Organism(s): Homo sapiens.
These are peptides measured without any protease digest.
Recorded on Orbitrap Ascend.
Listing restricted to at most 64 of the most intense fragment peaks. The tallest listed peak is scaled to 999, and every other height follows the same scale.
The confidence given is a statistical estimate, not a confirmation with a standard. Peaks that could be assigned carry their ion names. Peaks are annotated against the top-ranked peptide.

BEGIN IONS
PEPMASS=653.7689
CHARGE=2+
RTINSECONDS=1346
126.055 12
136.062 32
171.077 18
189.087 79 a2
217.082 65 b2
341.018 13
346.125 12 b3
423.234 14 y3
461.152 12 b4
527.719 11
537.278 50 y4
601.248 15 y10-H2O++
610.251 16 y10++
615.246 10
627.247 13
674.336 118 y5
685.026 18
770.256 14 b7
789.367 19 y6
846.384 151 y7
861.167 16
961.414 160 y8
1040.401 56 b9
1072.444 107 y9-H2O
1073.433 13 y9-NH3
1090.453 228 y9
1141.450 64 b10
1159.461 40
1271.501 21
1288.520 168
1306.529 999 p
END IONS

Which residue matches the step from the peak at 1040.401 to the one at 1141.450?
gap=101.049; residue=threonine (T); residue mass=101.048

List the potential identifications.
#1 SEEDGDHNRTF: 0.99